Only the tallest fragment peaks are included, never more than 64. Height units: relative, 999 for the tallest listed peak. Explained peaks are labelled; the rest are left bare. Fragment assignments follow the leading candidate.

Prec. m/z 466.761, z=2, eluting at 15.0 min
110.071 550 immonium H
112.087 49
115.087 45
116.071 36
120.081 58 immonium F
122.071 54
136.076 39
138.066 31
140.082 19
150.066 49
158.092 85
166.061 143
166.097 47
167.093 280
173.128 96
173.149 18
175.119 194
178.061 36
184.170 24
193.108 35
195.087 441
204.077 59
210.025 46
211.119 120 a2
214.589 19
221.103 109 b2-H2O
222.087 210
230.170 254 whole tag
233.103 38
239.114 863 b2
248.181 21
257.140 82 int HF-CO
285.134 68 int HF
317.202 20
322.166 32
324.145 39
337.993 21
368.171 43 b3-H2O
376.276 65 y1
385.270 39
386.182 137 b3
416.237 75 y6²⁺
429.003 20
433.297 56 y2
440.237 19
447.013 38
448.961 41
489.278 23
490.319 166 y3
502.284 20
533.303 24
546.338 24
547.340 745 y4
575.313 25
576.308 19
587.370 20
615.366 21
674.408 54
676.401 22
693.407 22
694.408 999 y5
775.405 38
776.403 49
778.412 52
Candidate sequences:
1. THFGGGK[TMT6plex], probability 99%
Molecular formula: C39[13C]4H66N11[15N]O11
Bonds covered: 6 of 6
Precursor neutral mass: 931.507 Da

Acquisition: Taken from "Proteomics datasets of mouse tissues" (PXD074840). Species sampled: Mus musculus. Recorded for this sample: strain: C57BL/6N; sex: male and female mixed in TMT set. Protein cleavage by trypsin. Data were collected with HCD fragmentation on Orbitrap Exploris 240.